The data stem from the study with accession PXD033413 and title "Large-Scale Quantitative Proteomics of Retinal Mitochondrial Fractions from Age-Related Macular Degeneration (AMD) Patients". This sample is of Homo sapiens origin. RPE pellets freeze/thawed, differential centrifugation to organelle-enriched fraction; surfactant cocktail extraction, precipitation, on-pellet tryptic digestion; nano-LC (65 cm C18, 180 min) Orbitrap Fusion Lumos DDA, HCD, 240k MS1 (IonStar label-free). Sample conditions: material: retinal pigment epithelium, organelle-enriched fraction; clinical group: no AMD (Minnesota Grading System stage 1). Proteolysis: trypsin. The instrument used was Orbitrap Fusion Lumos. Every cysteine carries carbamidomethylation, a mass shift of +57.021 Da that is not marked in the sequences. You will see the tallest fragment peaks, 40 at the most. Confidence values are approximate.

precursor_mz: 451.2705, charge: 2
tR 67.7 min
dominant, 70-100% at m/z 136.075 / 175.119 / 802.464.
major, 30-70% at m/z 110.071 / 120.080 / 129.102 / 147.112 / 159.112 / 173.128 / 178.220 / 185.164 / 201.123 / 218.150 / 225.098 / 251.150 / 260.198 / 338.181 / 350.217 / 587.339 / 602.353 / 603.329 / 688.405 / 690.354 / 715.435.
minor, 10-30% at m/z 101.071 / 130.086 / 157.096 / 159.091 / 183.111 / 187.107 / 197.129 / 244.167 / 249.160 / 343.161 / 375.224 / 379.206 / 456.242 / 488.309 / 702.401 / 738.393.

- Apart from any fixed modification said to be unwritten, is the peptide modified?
  No.

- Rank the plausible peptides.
  1. VSINIDLK, probability 99%

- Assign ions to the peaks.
  129.102 y1-H2O+; 130.086 y1-NH3+; 147.112 y1+; 159.112 a2+; 187.107 b2+; 260.198 y2+; 343.161 NID internal; 375.224 y3+; 456.242 INID internal; 488.309 y4+; 602.353 y5+; 715.435 y6+; 738.393 b7-NH3+; 802.464 y7+

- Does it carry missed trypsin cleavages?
  It has none.

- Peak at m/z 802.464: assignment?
  The peak at m/z 802.464 is the ion y7+, which here means the last 7 residues (SINIDLK), charge 1+.

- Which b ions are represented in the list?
  b2.

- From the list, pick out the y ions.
  y1, y2, y3, y4, y5, y6 and y7.